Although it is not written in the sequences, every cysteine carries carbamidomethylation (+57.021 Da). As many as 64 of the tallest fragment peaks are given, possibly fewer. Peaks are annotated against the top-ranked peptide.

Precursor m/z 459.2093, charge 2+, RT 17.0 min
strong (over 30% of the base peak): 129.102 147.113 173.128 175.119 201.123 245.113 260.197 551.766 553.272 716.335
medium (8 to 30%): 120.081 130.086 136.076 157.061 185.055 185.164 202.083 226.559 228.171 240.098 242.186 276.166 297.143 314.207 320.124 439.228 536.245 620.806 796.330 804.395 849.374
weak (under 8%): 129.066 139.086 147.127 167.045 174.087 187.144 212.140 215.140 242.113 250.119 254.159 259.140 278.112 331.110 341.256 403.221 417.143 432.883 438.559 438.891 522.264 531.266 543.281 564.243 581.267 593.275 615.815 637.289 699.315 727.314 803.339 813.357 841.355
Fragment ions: 175.12 [y1], 276.17 [y2], 439.23 [y3], 553.27 [y4], 716.34 [y5], 202.08 [b2], 259.14 [y2-NH3], 536.25 [y4-NH3], 699.32 [y5-NH3], 813.36 [y6-NH3], 185.06 [b2-NH3], 174.09 [a2], 136.08 [Y immonium]
Proposed sequence: SNYNYTR 99%
Theoretical neutral mass: 916.4039 Da
Error: +0.2 ppm
Share of listed intensity explained: 23%
Cleavages seen: 5 of 6
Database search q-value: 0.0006
Protein match: Subtilisin-like serine protease (Ferpe_1165, H9UCM0)
Precursor neutral mass: 916.404 Da

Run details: The sample was prepared from Fervidobacterium pennivorans DSM 9078. Sample details: strain: DSM 9078; genome: CP003260. The peptides result from digestion with trypsin. The experiment used Orbitrap Exploris 480 as its mass spectrometer.